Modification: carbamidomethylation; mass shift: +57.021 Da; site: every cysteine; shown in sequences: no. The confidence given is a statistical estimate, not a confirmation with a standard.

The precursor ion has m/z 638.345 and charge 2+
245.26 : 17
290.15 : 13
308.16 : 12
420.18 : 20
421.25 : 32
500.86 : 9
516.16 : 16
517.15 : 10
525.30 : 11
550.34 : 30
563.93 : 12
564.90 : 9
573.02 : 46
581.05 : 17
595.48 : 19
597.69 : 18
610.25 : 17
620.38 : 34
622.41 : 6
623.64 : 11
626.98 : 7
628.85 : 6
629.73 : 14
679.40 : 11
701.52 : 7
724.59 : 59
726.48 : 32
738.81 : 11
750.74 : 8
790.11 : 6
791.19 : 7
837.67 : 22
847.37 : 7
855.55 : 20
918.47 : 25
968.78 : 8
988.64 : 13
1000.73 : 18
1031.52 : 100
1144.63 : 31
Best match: [Carbamyl]-TYLEEPAALIL [probable, 90%]
Mods: carbamylation on the N-terminus; Formula: C59H94N12O19; Calculated monoisotopic mass: 1274.6758 Da; Bonds covered: 8 of 10; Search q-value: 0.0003; Protein: Dihydrolipoyllysine-residue acetyltransferase component of acetoin cleaving system (acoC, O31550); Protein positions: 388-398; Species: Bacillus subtilis; Precursor neutral mass: 1274.675 Da; Order not shown by the fragments: T1-Y2, P6-A7
Labelled peaks: 245.26 [y2], 290.15 [b2-H2O], 308.16 [b2], 421.25 [b3], 550.34 [b4], 679.40 [b5], 726.48 [y7], 847.37 [b7], 855.55 [y8], 918.47 [b8], 968.78 [y9], 1031.52 [b9], 1144.63 [b10]

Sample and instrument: The analysed material came from Bacillus subtilis subsp. subtilis str. 168. The protease here was trypsin. Ions fragmented via CID. Low-resolution MS/MS; allow 0.5 m/z on fragment masses.